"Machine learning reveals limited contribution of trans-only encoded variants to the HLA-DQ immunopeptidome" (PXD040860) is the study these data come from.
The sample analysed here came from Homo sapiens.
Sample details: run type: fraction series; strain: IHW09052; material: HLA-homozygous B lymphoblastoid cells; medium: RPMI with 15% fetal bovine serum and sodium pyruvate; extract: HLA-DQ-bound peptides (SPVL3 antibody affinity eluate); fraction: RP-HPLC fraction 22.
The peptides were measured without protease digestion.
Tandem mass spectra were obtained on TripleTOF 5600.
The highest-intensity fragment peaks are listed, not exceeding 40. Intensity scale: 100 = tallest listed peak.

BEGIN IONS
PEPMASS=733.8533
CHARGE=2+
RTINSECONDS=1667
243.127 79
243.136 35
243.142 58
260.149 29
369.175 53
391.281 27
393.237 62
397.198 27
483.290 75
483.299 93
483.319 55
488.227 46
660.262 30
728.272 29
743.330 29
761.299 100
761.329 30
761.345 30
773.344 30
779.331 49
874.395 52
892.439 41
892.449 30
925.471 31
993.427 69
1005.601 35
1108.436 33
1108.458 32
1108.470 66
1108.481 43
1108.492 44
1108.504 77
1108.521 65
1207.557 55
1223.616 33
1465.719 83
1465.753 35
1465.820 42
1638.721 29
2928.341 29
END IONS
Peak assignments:
  892.45 y_8
  488.23 b_5
  779.33 b_8
  1108.48 b_11
  1207.56 b_12
  243.14 y_2-NH3
  369.18 b_4-H2O
  660.26 b_7-H2O
  761.30 b_8-H2O
  874.40 b_9-H2O
Suggested sequence: TPTSTSCTITDVQL
P(correct): 90%
Modified residues: none; Molecular formula: C60H103N15O25S; Precursor error: -3.4 ppm; Bond coverage: 5 of 13; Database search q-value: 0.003; Measured neutral mass: 1465.692 Da